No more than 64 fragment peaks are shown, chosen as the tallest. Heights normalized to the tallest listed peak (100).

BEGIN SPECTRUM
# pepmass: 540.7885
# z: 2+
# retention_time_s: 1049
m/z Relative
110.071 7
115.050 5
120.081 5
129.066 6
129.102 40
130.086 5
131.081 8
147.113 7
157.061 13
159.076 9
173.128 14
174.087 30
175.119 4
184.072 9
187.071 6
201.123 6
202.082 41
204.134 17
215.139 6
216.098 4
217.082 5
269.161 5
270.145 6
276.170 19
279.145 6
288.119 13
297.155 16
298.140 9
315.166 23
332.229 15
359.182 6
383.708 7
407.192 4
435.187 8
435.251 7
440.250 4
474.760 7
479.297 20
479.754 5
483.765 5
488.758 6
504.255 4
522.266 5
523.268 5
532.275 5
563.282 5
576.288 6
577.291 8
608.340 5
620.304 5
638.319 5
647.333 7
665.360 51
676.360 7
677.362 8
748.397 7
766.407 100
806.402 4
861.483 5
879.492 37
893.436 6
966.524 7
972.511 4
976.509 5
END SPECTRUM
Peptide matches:
#1 NSLTGEFKGK | 99%
Elemental formula: C47H77N13O16
Calculated mass: 1079.5611 Da
Error: +1.2 ppm
Explained intensity: 77%
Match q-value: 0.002
Taxon: Homo sapiens
Neutral mass: 1079.562 Da
Peptide ends: one end was not made by the enzyme
Residues the ladder does not order: none
Ions assigned:
120.081 → imm F
129.102 → y1-H2O
130.086 → y1-NH3
131.081 → internal-TG-CO
147.113 → y1
159.076 → internal-TG
173.128 → internal-SL-CO
174.087 → a2
184.072 → b2-H2O
187.071 → internal-GE
201.123 → internal-SL
202.082 → b2
204.134 → y2
215.139 → internal-LT
276.170 → internal-FK
288.119 → internal-TGE
297.155 → b3-H2O
298.140 → b3-NH3
315.166 → b3
332.229 → y3
383.708 → y7++
435.187 → internal-TGEF
440.250 → y8++
474.760 → y9-H2O++
479.297 → y4
483.765 → y9++
532.275 → parent-NH3++
608.340 → y5
665.360 → y6
748.397 → y7-H2O
766.407 → y7
861.483 → y8-H2O
879.492 → y8
966.524 → y9

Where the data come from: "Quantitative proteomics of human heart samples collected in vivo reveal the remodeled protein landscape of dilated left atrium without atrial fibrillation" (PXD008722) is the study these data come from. The analysed material came from Homo sapiens. Sample details: material: right atrium biopsy; clinical group: mitral valve regurgitation; fraction: 1. The proteins were cleaved with trypsin. Instrument: Q Exactive (fragmentation by HCD).